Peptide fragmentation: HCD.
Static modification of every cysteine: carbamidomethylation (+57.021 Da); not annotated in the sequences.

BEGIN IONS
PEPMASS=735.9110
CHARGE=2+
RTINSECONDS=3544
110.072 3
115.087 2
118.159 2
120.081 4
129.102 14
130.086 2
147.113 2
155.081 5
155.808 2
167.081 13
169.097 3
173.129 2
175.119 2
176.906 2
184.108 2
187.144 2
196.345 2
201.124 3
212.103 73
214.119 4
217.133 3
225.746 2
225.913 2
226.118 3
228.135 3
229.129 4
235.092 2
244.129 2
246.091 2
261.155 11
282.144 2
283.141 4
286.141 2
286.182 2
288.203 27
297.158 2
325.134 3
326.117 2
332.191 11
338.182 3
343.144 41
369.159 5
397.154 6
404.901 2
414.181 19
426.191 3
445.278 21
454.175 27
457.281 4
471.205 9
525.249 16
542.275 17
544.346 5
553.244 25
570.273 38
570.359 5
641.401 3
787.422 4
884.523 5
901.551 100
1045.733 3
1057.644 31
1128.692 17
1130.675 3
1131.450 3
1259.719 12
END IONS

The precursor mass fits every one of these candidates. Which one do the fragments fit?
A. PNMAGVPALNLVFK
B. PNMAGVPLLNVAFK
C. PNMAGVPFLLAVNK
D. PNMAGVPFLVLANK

D
The b and y ions that match come to 10 for A, 10 for B, 12 for C and 14 for D.

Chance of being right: 99%
Fragment assignments:
  901.551 y8
  212.103 b2
  343.144 b3
  570.273 b6
  1057.644 y10
  454.175 b5-17
  553.244 b6-17
  445.278 y4
  414.181 b4
  1128.692 y11
  542.275 a6
  129.102 y1-18
  1259.719 y12
  261.155 y2
  332.191 y3
  471.205 b5
  397.154 b4-17
  884.523 y8-17
  544.346 y5
  457.281 int(VPFL)
  120.081 imm(F)
  641.401 int(PFLVLA)
  228.135 int(AGV)
  325.134 b3-18
  147.113 y1
  130.086 y1-17
  244.129 y2-17
  246.091 int(NM)
  184.108 a2
  326.117 b3-17